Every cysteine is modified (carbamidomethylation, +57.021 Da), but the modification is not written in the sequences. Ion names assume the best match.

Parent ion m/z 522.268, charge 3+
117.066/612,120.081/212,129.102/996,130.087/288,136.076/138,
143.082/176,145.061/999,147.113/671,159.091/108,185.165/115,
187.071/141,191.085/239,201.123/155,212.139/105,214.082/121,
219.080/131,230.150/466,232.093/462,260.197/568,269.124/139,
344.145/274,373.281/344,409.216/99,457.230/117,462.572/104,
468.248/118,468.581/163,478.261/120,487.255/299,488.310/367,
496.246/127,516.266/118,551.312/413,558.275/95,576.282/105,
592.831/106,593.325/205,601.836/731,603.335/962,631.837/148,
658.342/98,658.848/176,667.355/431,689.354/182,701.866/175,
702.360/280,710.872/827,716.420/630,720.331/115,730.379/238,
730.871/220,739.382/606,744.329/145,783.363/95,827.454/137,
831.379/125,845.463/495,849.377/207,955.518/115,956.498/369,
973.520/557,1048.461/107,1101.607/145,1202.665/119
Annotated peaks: 147.11: y1, 260.20: y2, 373.28: y3, 488.31: y4, 603.34: y5, 716.42: y6, 845.46: y7, 973.52: y8, 1101.61: y9, 551.31: y9^2, 1202.67: y10, 601.84: y10^2, 667.36: y11^2, 710.87: y12^2, 739.38: y13^2, 145.06: b2, 232.09: b3, 720.33: b7, 849.38: b8, 129.10: y1-H2O, 130.09: y1-NH3, 827.45: y7-H2O, 955.52: y8-H2O, 956.50: y8-NH3, 478.26: y8-H2O^2, 592.83: y10-H2O^2, 593.33: y10-NH3^2, 658.85: y11-NH3^2, 701.87: y12-H2O^2, 702.36: y12-NH3^2, 730.38: y13-H2O^2, 730.87: y13-NH3^2, 214.08: b3-H2O, 117.07: a2, 516.27: parent-H2O^3, 191.09: SM-CO internal, 212.14: TK-H2O internal, 219.08: SM internal, 230.15: TK internal, 344.15: LDD internal, 457.23: LDDI internal, 487.26: TKQE internal
Assignment: SGSMTKQELDDILK
Reliability: firm
Mods: none
Formula: C65H113N17O25S
Monoisotopic mass: 1563.7814 Da
Share of listed intensity explained: 84%
Backbone bonds with an ion: 13 of 13
Observed mass: 1563.782 Da
Residues whose order the peaks leave open: none

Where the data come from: Experimental condition: run type: standard. Fragmentation mode: HCD. Origin: chemical peptide synthesis.